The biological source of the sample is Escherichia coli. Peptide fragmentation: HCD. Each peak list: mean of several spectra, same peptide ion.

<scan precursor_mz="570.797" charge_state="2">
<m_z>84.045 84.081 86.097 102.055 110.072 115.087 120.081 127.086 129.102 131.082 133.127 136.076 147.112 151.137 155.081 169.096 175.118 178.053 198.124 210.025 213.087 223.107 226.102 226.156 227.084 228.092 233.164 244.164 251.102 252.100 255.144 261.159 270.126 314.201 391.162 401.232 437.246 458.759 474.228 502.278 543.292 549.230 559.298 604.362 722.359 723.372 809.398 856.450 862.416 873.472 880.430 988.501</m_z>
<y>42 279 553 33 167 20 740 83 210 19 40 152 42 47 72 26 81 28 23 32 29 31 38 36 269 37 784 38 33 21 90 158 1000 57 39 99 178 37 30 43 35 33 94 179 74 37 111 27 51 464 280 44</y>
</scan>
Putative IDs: {"FIASYGTSYK[+4.0251]": 0.99}
Theoretical neutral mass: 1139.5801 Da | Bonds covered: 8 of 9 | Protein match: Vitamin B12 transporter BtuB (btuB, P06129) | Position in protein: 405-414 | Taxon: Escherichia coli
Fragment annotation:
86.097  immonium L/I
120.081  immonium F
133.127  y1-18
136.076  immonium Y
151.137  y1
223.107  internal SY-28
233.164  a2
251.102  internal SY
261.159  b2
314.201  y2
401.232  y3
502.278  y4
559.298  y5
722.359  y6
723.372  y6 13C
809.398  y7
862.416  y8-18
880.430  y8